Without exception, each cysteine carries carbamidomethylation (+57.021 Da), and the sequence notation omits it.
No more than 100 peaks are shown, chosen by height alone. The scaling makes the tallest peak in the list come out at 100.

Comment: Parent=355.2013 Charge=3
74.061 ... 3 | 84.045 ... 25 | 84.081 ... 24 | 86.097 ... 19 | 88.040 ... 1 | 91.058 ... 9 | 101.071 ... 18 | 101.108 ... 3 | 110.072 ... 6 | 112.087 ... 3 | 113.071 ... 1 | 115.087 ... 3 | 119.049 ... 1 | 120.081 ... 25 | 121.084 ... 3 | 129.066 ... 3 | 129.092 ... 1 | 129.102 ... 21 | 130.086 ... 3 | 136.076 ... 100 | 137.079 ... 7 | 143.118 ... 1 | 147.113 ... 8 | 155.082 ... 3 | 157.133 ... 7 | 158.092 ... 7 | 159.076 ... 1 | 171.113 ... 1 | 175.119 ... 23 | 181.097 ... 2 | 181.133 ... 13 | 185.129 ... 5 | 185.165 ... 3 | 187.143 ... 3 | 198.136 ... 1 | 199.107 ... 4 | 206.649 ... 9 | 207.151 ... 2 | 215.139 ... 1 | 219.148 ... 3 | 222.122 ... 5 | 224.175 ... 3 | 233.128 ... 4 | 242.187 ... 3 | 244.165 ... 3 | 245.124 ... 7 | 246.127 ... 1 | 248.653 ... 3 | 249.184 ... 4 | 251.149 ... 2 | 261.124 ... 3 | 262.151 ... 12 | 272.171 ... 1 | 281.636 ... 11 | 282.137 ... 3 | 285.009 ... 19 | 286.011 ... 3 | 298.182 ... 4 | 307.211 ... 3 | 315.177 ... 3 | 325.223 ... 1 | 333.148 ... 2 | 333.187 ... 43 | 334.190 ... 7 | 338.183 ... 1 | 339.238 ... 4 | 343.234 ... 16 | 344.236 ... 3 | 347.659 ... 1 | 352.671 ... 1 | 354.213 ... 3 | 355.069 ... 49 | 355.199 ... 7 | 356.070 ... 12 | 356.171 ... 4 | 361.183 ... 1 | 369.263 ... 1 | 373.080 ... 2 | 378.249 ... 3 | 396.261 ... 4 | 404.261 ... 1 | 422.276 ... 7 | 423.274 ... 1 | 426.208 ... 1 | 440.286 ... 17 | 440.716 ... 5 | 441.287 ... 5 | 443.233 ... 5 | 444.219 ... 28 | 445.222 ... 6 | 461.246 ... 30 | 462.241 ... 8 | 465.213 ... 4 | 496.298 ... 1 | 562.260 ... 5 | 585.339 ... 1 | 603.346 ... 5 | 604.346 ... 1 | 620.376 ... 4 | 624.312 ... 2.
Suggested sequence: KLTPYQASR
P(correct): 0.99
Competing matches: nothing close
PTMs: none
Theoretical neutral mass: 1062.5822 Da
Mass error: -0.1 ppm
Share of listed intensity explained: 61%
Bonds covered: 7 of 8
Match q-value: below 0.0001
Source protein: Large ribosomal subunit protein uL29 (100121722, A0A7M7G4G3)
Precursor neutral mass: 1062.582 Da
Matched peaks:
- imm Y, 136.076
- y3, 333.187
- y4, 461.246
- y4-17, 444.219
- imm Q-17, 84.045
- imm K-17, 84.081
- y1, 175.119
- imm L/I, 86.097
- imm Q, 101.071
- b4, 440.286
- b3, 343.234
- y2, 262.151
- imm Y isotope, 137.079
- y1-17, 158.092
- y3 isotope, 334.190
- b4-18, 422.276
- precursor^3+, 355.199
- y2-17, 245.124
- y4-17 isotope, 445.222
- b5, 603.346
- y4-18^2+, 222.122
- b4 isotope, 441.287
- y4-18, 443.233
- internal PY-28, 233.128
- internal TP, 199.107
- internal LT-28, 187.143
- internal PY, 261.124
- b2, 242.187
- y3-18, 315.177
- b3 isotope, 344.236
- a1, 101.108
- imm R-17, 112.087
- imm T, 74.061
- b2-18, 224.175
- y5, 624.312
- internal TP-18, 181.097
- internal LT, 215.139
- internal TP-28, 171.113
- b5 isotope, 604.346
- b5-18, 585.339
- y6-17^2+, 352.671
- internal AS, 159.076
- y2-17 isotope, 246.127
- y6^2+, 361.183
- b3-18, 325.223

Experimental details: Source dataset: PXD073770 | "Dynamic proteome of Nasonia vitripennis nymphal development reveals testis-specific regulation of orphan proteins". This one is from Nasonia vitripennis. Cleaved with trypsin. Acquisition was done on Q Exactive HF.